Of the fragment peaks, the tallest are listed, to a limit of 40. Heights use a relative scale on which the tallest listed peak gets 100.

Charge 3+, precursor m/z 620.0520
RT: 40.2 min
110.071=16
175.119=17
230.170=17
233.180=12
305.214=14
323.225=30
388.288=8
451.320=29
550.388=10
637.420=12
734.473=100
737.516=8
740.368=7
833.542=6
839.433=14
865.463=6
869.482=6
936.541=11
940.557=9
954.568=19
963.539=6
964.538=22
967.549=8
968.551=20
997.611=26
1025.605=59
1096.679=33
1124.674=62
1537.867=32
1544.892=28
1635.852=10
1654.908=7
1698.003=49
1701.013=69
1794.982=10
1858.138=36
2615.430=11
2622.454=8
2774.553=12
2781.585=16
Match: [TMTpro]-K[TMTpro]GC[Carbamidomethyl]AVPSVK[TMTpro]
Estimated confidence: 0.99
PTMs: a TMTpro tag on the N-terminus, a TMTpro tag on K1, carbamidomethylation on C3 and a TMTpro tag on K9
Formula: C64[13C]21H147N15[15N]6O21S
Calculated mass: 1857.1328 Da
Mass error: +0.8 ppm
Bond coverage: 7 of 8
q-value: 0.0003
Observed mass: 1857.134 Da
Residues whose order the peaks leave open: G2-C3
Peak labels:
305.21  tag ion
451.32  y1
550.39  y2
637.42  y3
734.47  y4
737.52  b1
833.54  y5
954.57  b3
997.61  a4
1025.61  b4
1096.68  a5
1124.67  b5
1858.14  precursor

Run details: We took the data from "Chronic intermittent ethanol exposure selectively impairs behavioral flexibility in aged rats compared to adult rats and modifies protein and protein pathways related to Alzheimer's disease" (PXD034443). Origin (species): Rattus norvegicus. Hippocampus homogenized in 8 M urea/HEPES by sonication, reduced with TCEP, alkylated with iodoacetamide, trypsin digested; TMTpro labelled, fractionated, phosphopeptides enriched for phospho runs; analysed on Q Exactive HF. Conditions of this sample: material: hippocampus; time: aged (70 weeks old at start); tmt mix: ethanol gavage and water gavage rats; fraction: 18. For digestion, trypsin was used. Acquired on Q Exactive HF.